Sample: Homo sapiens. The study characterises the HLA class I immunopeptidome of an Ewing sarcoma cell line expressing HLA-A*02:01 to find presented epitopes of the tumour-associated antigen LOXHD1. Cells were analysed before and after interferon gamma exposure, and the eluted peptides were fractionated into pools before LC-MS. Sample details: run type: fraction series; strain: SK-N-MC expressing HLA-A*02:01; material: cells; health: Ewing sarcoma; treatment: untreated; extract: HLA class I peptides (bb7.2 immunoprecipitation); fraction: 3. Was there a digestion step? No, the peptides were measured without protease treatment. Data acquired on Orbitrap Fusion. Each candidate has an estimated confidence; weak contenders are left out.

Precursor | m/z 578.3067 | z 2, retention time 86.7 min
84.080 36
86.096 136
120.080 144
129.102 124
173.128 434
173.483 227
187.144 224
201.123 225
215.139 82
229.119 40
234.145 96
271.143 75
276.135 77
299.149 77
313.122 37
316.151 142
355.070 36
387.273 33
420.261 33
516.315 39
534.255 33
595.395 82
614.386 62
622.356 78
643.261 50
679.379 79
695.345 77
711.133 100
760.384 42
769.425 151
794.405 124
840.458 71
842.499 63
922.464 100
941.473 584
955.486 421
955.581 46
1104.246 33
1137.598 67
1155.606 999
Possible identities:
1. SLDAFGAFLKS | very high
Explained intensity: 56%
Bonds covered: 5 of 10
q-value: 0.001
Source protein: Zinc finger protein with KRAB and SCAN domains 1 (ZKSCAN1, P17029)
Protein positions: 551-561
Protein's organism: Homo sapiens
Order not shown by the fragments: S1-L2, G6-L9, K10-S11
Peak assignments:
84.08 Imm-K-NH3
86.10 Imm-L/I
120.08 Imm-F
173.13 a2
201.12 b2
234.15 y2
276.14 internal AFG
316.15 b3
534.26 b5
622.36 y6
769.43 y7
840.46 y8
922.46 b9
955.49 y9
1155.61 parent